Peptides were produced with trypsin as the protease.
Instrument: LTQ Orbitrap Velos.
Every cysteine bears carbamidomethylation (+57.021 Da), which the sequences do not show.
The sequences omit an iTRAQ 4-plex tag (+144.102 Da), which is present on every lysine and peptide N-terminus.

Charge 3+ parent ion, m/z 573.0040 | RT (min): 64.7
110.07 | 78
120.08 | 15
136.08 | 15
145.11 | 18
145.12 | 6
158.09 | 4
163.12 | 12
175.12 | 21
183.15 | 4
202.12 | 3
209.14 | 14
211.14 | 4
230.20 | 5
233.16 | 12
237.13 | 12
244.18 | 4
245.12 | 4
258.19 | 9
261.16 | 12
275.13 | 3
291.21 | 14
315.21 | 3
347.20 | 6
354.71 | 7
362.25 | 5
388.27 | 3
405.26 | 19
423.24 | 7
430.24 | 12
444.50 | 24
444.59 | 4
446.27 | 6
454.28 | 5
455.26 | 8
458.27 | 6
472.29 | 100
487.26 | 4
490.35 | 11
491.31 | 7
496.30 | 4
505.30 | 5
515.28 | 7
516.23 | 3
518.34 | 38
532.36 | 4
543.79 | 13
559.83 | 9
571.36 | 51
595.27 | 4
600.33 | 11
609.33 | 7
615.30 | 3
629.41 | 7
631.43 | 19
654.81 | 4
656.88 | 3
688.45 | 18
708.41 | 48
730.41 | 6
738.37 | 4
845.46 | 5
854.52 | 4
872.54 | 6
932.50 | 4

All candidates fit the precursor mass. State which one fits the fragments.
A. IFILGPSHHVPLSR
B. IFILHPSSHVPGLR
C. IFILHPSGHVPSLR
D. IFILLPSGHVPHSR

Choice A, IFILGPSHHVPLSR. Ion types: b and y; matched: 19 for A, 9 for B, 14 for C and 10 for D.

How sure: almost certain, 99%
Peak labels: 175.12 -> y1, 472.29 -> y4, 571.36 -> y5, 708.41 -> y6, 354.71 -> y6 2+, 423.24 -> y7 2+, 932.50 -> y8, 515.28 -> y9 2+, 543.79 -> y10 2+, 600.33 -> y11 2+, 656.88 -> y12 2+, 730.41 -> y13 2+, 258.19 -> b1, 405.26 -> b2, 518.34 -> b3, 631.43 -> b4, 688.45 -> b5, 872.54 -> b7, 505.30 -> b8 2+, 158.09 -> y1-NH3, 245.12 -> y2-NH3, 454.28 -> y4-H2O, 455.26 -> y4-NH3, 854.52 -> b7-H2O, 496.30 -> b8-H2O 2+, 230.20 -> a1, 490.35 -> a3, 183.15 -> PL-CO internal, 209.14 -> HV-CO internal, 211.14 -> PL internal, 233.16 -> FI-CO internal, 237.13 -> HV internal, 261.16 -> FI internal, 275.13 -> HH internal, 110.07 -> immonium H, 120.08 -> immonium F, 145.11 -> whole tag